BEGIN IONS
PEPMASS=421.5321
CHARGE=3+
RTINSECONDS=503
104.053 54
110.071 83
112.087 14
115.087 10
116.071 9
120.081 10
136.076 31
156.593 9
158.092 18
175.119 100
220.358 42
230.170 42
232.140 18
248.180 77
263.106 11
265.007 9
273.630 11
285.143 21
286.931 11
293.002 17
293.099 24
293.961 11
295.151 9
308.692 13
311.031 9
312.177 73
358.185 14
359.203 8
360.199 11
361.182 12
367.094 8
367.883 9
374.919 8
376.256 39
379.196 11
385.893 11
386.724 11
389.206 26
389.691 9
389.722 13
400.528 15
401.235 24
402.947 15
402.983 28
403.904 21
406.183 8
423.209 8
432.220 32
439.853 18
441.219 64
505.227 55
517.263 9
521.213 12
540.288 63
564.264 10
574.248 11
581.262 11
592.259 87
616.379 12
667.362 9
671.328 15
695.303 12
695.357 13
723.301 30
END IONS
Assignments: [(175.12, "y1"), (592.26, "b3"), (110.07, "Imm-H"), (312.18, "y2"), (441.22, "y3"), (540.29, "y4"), (505.23, "b2"), (104.05, "Imm-M"), (230.17, "intact tag"), (723.30, "b4"), (158.09, "y1-NH3"), (671.33, "y5"), (112.09, "Imm-R-NH3"), (695.30, "a4"), (574.25, "b3-H2O"), (564.26, "a3"), (156.59, "y2 2+"), (295.15, "y2-NH3"), (423.21, "y3-H2O")]
Leading candidate: [TMT6plex]-C[Carbamidomethyl]DSMVEHR
Match confidence: 99%
Calculated mass: 1261.5746 Da
Error: -0.1 ppm
Bonds covered: 6 of 7
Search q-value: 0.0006
Order not fixed by the main ion series: C1-D2

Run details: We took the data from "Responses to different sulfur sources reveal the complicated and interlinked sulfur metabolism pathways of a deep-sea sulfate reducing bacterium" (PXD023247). Organism(s): Oceanidesulfovibrio marinus. Experimental condition: run type: fraction series; strain: CS1; material: cells. Protein cleavage by trypsin. How were the spectra acquired? On Q Exactive Plus, using HCD.